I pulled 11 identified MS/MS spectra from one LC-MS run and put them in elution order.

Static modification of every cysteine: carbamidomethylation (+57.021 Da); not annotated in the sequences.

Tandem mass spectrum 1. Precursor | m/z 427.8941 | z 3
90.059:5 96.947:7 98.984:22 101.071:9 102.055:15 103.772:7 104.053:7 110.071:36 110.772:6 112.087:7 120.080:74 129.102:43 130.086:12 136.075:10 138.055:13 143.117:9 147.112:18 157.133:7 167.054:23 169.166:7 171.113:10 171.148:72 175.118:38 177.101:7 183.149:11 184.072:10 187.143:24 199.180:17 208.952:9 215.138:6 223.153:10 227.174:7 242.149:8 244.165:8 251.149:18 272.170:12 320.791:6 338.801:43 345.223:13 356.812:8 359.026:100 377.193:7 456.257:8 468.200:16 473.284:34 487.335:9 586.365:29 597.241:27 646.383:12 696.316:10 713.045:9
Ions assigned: 175.118 [y1 +R], 345.223 [y3 +GL], 473.284 [y4 +Q], 586.365 [y5 +L], 251.149 [b2 +HL], 468.200 [b4 +GC], 597.241 [b5 +E], 696.316 [b6 +V], 456.257 [y4-NH3], 223.153 [a2], 101.071 [immonium Q], 102.055 [immonium E], 110.071 [immonium H], 112.087 [immonium R-NH3]
First choice: HLGCEVLQGLR 0.99
Theoretical neutral mass: 1280.6659 Da | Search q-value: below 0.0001 | Protein match: Polymerase nucleotidyl transferase domain-containing protein (NITMOv2_2392, A0A0K2GDX5) | Position in protein: 131-141 | Protein's organism: Nitrospira moscoviensis | Order not shown by the fragments: H1-L2, G3-C4, G9-L10

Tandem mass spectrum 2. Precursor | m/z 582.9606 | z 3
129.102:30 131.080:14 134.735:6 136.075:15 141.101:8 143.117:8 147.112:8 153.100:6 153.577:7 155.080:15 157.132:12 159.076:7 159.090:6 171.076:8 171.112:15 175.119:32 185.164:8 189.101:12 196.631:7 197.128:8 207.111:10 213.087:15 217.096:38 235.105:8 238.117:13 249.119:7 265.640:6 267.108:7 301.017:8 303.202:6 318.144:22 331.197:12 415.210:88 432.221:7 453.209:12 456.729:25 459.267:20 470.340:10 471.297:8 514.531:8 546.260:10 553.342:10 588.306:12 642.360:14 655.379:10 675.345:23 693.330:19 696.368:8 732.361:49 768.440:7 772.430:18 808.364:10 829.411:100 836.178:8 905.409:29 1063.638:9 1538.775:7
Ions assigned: 175.119 [y1 +R], 432.221 [y4 +AGE], 546.260 [y5 +N], 693.330 [y6 +F], 808.364 [y7 +D], 905.409 [y8 +P], 453.209 [y8++], 642.360 [b6]
First choice: M(ox)KPVIGVTPDFNAGER 0.90
Theoretical neutral mass: 1745.8771 Da | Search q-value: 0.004 | Protein match: gamma-glutamyl-gamma-aminobutyrate hydrolase (NITMOv2_0185, A0A0K2G6R9) | Position in protein: 1-16 | Protein's organism: Nitrospira moscoviensis | Order not shown by the fragments: M1-G6, V7-T8, A13-E15

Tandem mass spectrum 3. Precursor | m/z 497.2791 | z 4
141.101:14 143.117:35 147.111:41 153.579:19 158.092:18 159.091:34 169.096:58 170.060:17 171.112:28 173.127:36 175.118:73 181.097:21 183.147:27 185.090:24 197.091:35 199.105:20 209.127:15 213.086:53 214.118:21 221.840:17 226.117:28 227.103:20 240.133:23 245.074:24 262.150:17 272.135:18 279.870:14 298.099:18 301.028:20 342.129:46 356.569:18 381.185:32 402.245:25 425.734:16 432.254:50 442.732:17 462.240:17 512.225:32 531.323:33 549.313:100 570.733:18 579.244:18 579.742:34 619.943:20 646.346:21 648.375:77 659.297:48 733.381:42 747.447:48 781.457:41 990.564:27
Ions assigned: 175.118 [y1 +R], 402.245 [y3 +IN], 549.313 [y4 +F], 648.375 [y5 +V], 747.447 [y6 +V], 990.564 [y8 +DK], 214.118 [b2 +VN], 158.092 [y1-NH3], 272.135 [y2-NH3], 197.091 [b2-NH3], 342.129 [int(PDE)]
First choice: VNPDELSLKDKVVFINR 0.90
Theoretical neutral mass: 1985.0946 Da | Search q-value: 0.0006 | Protein match: Small ribosomal subunit protein uS5 (rpsE, A0A0K2G9K2) | Position in protein: 3-19 | Protein's organism: Nitrospira moscoviensis | Order not shown by the fragments: V1-N2, P3-K9, D10-K11, I15-N16
Apparently also in the isolation window: HSGVMFVSDVAVSR, 3+, precursor 497.58. Ions: 262.150 [y2], 381.185 [b4], 432.254 [y4], 512.225 [b5], 531.323 [y5], 646.346 [y6], 659.297 [b6], 733.381 [y7]

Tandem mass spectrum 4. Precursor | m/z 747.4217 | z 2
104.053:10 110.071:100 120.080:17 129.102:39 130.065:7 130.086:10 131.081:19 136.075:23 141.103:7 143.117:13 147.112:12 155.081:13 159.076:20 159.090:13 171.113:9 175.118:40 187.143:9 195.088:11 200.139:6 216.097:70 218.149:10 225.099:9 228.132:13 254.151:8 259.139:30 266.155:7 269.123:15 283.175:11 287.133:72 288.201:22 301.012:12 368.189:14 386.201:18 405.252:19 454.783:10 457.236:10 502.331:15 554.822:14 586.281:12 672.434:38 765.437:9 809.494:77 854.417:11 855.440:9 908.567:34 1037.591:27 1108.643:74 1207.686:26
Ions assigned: 147.112 [y1 +K], 672.434 [y6], 809.494 [y7 +H], 405.252 [y7++], 200.139 [b2 +KA], 129.102 [y1-H2O], 130.086 [y1-NH3], 110.071 [immonium H]
First choice: KAEERAHILEGLK 0.90
Theoretical neutral mass: 1492.8362 Da | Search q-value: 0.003 | Protein match: DNA gyrase subunit A (gyrA, A0A0K2G694) | Position in protein: 372-384 | Protein's organism: Nitrospira moscoviensis | Order not shown by the fragments: K1-A2, E3-A6, I8-L12

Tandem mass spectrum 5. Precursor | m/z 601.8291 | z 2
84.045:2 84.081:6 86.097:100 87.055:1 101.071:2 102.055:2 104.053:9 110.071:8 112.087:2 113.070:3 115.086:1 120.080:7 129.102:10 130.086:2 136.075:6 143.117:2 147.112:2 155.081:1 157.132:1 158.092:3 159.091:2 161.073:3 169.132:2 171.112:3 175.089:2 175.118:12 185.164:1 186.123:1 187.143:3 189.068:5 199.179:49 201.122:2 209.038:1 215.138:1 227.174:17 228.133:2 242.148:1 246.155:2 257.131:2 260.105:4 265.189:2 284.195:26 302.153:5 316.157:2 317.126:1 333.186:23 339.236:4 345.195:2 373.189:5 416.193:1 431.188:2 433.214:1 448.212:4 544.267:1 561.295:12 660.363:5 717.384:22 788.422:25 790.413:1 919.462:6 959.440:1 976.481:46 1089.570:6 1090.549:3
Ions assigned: 175.118 [y1 +R], 246.155 [y2 +A], 333.186 [y3 +S], 448.212 [y4 +D], 561.295 [y5 +L], 660.363 [y6 +V], 717.384 [y7 +G], 788.422 [y8 +A], 919.462 [y9 +M], 976.481 [y10 +G], 1089.570 [y11 +L], 227.174 [b2 +IL], 284.195 [b3 +G], 158.092 [y1-NH3], 316.157 [y3-NH3], 431.188 [y4-NH3], 544.267 [y5-NH3], 199.179 [a2], 143.117 [int(LG-CO)], 161.073 [int(GM-CO)], 171.112 [int(LG)], 189.068 [int(GM)], 228.133 [int(AGV)], 260.105 [int(GMA)], 302.153 [int(LGM)], 317.126 [int(GMAG)], 373.189 [int(LGMA)], 86.097 [immonium L/I], 104.053 [immonium M], 112.087 [immonium R-NH3]
First choice: ILGMAGVLDSAR 0.99
Theoretical neutral mass: 1201.6489 Da | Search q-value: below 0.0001 | Protein match: Malate dehydrogenase (mdh, A0A0K2GHM5) | Position in protein: 141-152 | Protein's organism: Nitrospira moscoviensis | Order not shown by the fragments: none

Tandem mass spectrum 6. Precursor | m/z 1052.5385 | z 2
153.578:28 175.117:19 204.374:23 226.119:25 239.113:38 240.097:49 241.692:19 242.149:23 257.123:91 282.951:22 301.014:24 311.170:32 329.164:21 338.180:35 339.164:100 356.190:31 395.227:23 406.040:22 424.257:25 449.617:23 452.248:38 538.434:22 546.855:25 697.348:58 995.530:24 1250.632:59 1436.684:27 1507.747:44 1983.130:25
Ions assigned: 395.227 [y3 +FTK], 697.348 [y6 +NTS], 1250.632 [y12], 1507.747 [y14 +AW], 257.123 [b2 +QQ], 356.190 [b3 +V], 239.113 [b2-H2O], 240.097 [b2-NH3], 338.180 [b3-H2O], 339.164 [b3-NH3], 452.248 [b4-NH3], 226.119 [int(PQ)], 242.149 [int(LQ)]
First choice: QQVLQAWGGPQTINTSFTK 0.90
Theoretical neutral mass: 2103.0749 Da | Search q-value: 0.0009 | Protein match: Uncharacterized protein (NITMOv2_2369, A0A0K2GD43) | Position in protein: 69-87 | Protein's organism: Nitrospira moscoviensis | Order not shown by the fragments: L4-Q5, A6-W7, G8-I13, N14-S16, F17-K19

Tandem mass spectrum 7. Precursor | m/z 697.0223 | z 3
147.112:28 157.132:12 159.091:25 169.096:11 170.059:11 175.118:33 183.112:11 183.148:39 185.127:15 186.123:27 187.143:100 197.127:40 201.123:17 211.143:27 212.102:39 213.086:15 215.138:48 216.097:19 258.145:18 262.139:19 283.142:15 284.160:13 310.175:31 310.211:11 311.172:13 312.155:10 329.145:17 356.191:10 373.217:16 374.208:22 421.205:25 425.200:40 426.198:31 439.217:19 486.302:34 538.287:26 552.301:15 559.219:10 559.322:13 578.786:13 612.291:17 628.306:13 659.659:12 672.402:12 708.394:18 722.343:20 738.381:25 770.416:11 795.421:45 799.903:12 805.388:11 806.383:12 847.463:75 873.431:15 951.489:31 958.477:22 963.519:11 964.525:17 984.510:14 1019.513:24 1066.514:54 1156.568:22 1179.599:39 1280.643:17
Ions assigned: 147.112 [y1 +K], 262.139 [y2 +D], 425.200 [y3 +Y], 538.287 [y4 +I], 708.394 [y6 +GI], 795.421 [y7 +S], 958.477 [y8 +Y], 186.123 [b2 +GK], 559.322 [b5 +PIY], 770.416 [b7 +PN], 984.510 [b9 +VD], 169.096 [b2-NH3]
First choice: GKPIYPNVDFYSGIIYDK 0.99
Theoretical neutral mass: 2088.0568 Da | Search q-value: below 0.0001 | Protein match: Citrate synthase (gltA, A0A0K2GD35) | Position in protein: 306-323 | Protein's organism: Nitrospira moscoviensis | Order not shown by the fragments: G1-K2, P3-Y5, P6-N7, V8-D9, G13-I14

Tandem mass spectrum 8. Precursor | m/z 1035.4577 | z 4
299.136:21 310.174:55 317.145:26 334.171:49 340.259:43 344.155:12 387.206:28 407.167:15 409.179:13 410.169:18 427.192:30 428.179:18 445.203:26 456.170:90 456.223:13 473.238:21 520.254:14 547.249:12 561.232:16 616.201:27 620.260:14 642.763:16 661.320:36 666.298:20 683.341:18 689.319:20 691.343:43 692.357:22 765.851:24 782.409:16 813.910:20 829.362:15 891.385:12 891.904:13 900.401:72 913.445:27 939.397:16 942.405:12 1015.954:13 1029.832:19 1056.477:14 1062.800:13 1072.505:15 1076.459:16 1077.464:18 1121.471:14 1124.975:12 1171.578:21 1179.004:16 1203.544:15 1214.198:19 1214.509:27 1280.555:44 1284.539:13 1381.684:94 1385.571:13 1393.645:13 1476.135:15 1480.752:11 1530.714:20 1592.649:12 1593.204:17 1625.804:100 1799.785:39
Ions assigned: 310.174 [y2 +YK], 473.238 [y3 +Y], 661.320 [y5 +TS], 939.397 [y7 +YD], 1076.459 [y8 +H], 1280.555 [y10 +GF], 1393.645 [y11 +I], 1530.714 [y12 +H], 765.851 [y12++], 1799.785 [y15 +PGD], 900.401 [y15++], 340.259 [b3 +LLL], 891.385 [y15-H2O++], 891.904 [y15-NH3++], 1171.578 [b10-H2O], 387.206 [int(LLC)], 407.167 [int(PGDH)], 410.169 [int(YYT-H2O)], 428.179 [int(YYT)], 456.170 [int(PEND)], 666.298 [int(PHSCAL)], 1077.464 [y8 isotope]
First choice: LLLCPENDPHSCALYYYTEPGDHIGFHYDTSYYK 0.90
Theoretical neutral mass: 4137.8190 Da | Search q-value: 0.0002 | Protein match: Putative 2-oxoglutarate-Fe(II) oxygenase superfamily (NITMOv2_0492, A0A0K2G7K3) | Position in protein: 109-142 | Protein's organism: Nitrospira moscoviensis | Order not shown by the fragments: C4-E19, P20-D22, G25-F26, Y28-D29, T30-S31, Y33-K34
Apparently also in the isolation window: TSAGQPFPNGTVMVMEIYK, 2+, precursor 1035.50. Ions: 317.145 [b4], 445.203 [b5], 683.341 [y5], 689.319 [b7], 782.409 [y6], 913.445 [y7], 1381.684 [y12], 1625.804 [y14]

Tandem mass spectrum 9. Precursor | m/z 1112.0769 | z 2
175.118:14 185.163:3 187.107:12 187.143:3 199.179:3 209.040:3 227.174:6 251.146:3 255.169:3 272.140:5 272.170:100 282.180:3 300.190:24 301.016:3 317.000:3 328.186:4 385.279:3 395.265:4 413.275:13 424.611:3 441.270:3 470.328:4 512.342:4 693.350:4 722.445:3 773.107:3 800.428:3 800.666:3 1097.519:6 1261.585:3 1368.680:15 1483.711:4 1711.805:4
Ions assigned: 175.118 [y1 +R], 272.170 [y2 +P], 800.428 [y8], 1368.680 [y14], 1483.711 [y15 +D], 1711.805 [y17 +DL], 187.107 [b2 +SV], 300.190 [b3 +L], 413.275 [b4 +L], 512.342 [b5 +V], 282.180 [b3-H2O], 395.265 [b4-H2O], 722.445 [b7-H2O], 385.279 [a4], 199.179 [int(LL-CO)], 227.174 [int(LL)], 328.186 [int(LVD)], 441.270 [int(LLVD)]
First choice: SVLLVDLDPQGNATSGLGVDPR 0.90
Theoretical neutral mass: 2222.1543 Da | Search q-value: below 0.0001 | Protein match: Sporulation initiation inhibitor protein soj (soj, A0A0K2G784) | Position in protein: 33-54 | Protein's organism: Nitrospira moscoviensis | Order not shown by the fragments: S1-V2, D6-L7, P9-T14, S15-D20

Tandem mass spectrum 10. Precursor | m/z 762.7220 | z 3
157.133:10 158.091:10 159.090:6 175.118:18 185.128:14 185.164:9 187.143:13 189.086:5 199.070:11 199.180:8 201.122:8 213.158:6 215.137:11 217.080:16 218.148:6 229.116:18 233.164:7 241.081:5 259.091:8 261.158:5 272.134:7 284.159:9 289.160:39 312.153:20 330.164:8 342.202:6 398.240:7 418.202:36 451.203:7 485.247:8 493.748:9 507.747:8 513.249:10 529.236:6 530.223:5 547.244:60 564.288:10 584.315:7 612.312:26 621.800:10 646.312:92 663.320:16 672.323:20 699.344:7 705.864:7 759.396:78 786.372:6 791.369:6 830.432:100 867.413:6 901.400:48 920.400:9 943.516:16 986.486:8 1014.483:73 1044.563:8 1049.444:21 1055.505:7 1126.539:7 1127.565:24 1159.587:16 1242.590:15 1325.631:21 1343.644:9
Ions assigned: 175.118 [y1 +R], 289.160 [y3 +GG], 418.202 [y4 +E], 547.244 [y5 +E], 646.312 [y6 +V], 759.396 [y7 +L], 830.432 [y8 +A], 943.516 [y9 +L], 1044.563 [y10 +T], 1159.587 [y11 +D], 261.158 [b2 +FL], 612.312 [b5 +DHV], 699.344 [b6 +S], 786.372 [b7 +S], 901.400 [b8 +D], 451.203 [b8++], 1014.483 [b9 +L], 507.747 [b9++], 1127.565 [b10 +L], 564.288 [b10++], 1242.590 [b11 +D], 621.800 [b11++], 1343.644 [b12 +T], 672.323 [b12++], 158.091 [y1-NH3], 272.134 [y3-NH3], 529.236 [y5-H2O], 530.223 [y5-NH3], 1325.631 [b12-H2O], 663.320 [b12-H2O++], 233.164 [a2], 584.315 [a5], 986.486 [a9], 157.133 [int(LA-CO)], 185.128 [int(LA)], 185.164 [int(LV-CO)], 187.143 [int(TL-CO)], 189.086 [int(DT-CO)], 199.070 [int(DT-H2O)], 201.122 [int(LD-CO)], 213.158 [int(LV)], 215.137 [int(TL)], 217.080 [int(DT)], 229.116 [int(LD)], 241.081 [int(EE-H2O)], 259.091 [int(EE)], 312.153 [int(LDT-H2O)], 330.164 [int(LDT)], 342.202 [int(DLL)]
First choice: FLDHVSSDLLDTLALVEEGGR 0.99
Theoretical neutral mass: 2285.1539 Da | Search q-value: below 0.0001 | Protein match: DNA 3'-5' helicase (NITMOv2_1186, A0A0K2G9J8) | Position in protein: 644-664 | Protein's organism: Nitrospira moscoviensis | Order not shown by the fragments: F1-L2, D3-V5

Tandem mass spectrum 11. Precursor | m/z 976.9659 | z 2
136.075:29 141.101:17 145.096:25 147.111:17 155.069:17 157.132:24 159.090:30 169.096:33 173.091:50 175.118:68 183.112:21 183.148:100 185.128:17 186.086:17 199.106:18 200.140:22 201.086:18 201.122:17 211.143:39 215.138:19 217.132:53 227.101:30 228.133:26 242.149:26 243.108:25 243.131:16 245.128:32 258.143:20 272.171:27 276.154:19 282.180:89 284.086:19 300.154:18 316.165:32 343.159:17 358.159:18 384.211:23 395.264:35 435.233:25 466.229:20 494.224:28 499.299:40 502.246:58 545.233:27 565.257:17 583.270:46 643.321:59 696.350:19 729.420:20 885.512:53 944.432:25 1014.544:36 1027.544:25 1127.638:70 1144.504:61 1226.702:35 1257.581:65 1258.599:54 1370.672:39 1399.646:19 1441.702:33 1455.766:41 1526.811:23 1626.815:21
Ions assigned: 175.118 [y1 +R], 643.321 [y5], 944.432 [y7 +WD], 1144.504 [y9 +AE], 1257.581 [y10 +I], 1370.672 [y11 +I], 1441.702 [y12 +A], 583.270 [b6], 696.350 [b7 +I], 284.086 [b3-H2O], 494.224 [b5-H2O], 565.257 [b6-H2O], 282.180 [int(PIA)], 395.264 [int(PIAI)], 136.075 [immonium Y], 159.090 [immonium W]
First choice: EGDPIAIIAEWDTFYGR 0.90
Theoretical neutral mass: 1951.9316 Da | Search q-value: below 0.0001 | Protein match: Uncharacterized protein (NITMOv2_1004, A0A0K2G8Z6) | Position in protein: 343-359 | Protein's organism: Nitrospira moscoviensis | Order not shown by the fragments: E1-I5, A9-E10, W11-D12, T13-G16

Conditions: The biological material was derived from Nitrospira moscoviensis. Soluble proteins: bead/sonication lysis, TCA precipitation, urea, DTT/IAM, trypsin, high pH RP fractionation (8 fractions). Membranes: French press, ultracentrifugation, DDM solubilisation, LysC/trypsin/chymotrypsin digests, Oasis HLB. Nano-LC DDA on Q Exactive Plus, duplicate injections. The sample: run type: fraction series; strain: M-1; genome: NZ_CP011801.1; material: cells; medium: NOB mineral salts medium with nitrite; setting: membrane bioreactor, steady state; extract: soluble protein fraction, high pH reversed-phase fractionated; fraction: high pH fraction 6. Proteins were digested with trypsin.